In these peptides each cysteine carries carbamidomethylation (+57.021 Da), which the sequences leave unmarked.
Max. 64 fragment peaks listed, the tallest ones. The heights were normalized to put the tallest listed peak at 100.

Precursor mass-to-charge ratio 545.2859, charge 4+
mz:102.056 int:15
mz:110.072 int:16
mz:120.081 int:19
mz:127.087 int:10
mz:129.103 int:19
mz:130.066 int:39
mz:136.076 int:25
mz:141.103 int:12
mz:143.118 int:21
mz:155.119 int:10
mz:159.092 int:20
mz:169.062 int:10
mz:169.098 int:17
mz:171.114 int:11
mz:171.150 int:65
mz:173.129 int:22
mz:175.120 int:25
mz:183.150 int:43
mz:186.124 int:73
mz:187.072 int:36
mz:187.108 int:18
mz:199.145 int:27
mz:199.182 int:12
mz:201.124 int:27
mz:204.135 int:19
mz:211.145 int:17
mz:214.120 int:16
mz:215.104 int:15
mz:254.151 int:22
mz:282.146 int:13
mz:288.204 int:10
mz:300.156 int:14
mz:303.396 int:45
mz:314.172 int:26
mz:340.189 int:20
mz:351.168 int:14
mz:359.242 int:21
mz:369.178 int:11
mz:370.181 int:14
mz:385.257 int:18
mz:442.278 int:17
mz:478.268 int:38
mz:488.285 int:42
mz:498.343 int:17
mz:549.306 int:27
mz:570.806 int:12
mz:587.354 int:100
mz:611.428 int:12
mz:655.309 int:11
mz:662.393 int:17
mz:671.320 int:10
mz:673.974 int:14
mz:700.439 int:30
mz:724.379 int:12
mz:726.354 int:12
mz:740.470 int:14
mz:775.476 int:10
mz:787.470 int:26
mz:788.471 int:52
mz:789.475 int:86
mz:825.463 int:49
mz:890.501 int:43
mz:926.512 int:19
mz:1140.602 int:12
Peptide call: NVPIEWEAVDVTPVRGPDGK
Match confidence: 0.85
Other candidates: anything else, probability 0.15
PTMs: none
Chemical formula: C97H152N26O31
Theoretical neutral mass: 2177.1117 Da
Precursor error: +1.3 ppm
Cleavages seen: 5 of 19
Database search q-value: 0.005
Taxon: Drosophila melanogaster
Precursor neutral mass: 2177.114 Da
Termini: one end was not made by the enzyme
Fragment assignments:
  204.135 y2 +GK
  825.463 y8
  926.512 y9 +T
  1140.602 y11 +DV
  570.806 y11^2+
  214.120 b2 +NV
  129.103 y1-H2O
  187.108 y2-NH3
  186.124 a2
  102.056 imm. E
  159.092 imm. W

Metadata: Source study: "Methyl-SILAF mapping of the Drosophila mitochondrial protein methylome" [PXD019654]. The sample was prepared from Drosophila melanogaster. Digestion: trypsin. Note that fragmentation was by HCD.